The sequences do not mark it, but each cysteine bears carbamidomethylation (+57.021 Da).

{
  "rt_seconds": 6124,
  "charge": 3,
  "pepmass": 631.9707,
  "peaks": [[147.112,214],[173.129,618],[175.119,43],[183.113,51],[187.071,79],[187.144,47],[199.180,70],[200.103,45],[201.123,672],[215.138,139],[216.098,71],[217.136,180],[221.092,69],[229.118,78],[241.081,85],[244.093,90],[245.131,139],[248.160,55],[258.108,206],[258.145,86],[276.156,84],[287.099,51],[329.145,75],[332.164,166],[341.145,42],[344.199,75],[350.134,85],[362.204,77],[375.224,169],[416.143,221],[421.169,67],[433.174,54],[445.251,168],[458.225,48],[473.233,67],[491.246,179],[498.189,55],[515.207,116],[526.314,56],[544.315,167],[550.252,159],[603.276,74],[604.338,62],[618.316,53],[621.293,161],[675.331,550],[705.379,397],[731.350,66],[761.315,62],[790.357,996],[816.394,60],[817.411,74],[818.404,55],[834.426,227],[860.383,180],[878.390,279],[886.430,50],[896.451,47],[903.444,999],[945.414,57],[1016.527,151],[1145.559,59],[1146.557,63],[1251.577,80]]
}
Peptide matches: {"VTYGEAQEIIDGNEVEK": "fairly confident"}
Elemental formula: C81H128N20O32; Calculated monoisotopic mass: 1892.9004 Da; Bonds covered: 12 of 16; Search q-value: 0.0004; Protein match: Ribonuclease R (vacB, Q6MQN7); Residues whose order the peaks leave open: V1-T2, Y3-E5, N13-E14
Ion assignments:
903.444 → y8
790.357 → y7
201.123 → b2
173.129 → a2
675.331 → y6
878.390 → b8
416.143 → int DGNE
147.112 → y1
258.108 → int QE
860.383 → b8-H2O
375.224 → y3
621.293 → b6
550.252 → b5
1016.527 → y9
244.093 → int NE
258.145 → y2-H2O
350.134 → int YGE
276.156 → y2
187.071 → int GE
229.118 → int ID
329.145 → int EAQ
603.276 → b6-H2O
216.098 → int NE-CO
221.092 → int YG
421.169 → int YGEA
1146.557 → y10 isotope
1145.559 → y10
618.316 → y5
287.099 → int DGN
183.113 → b2-H2O
200.103 → int AQ

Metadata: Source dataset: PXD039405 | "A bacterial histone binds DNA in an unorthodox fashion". Recorded for this sample: organism: Bdellovibrio bacteriovorus; material: cells; extract: whole cell extract; method: Q Exactive, HCD, 120 min gradient. The protease here was trypsin. The spectra were recorded with HCD fragmentation.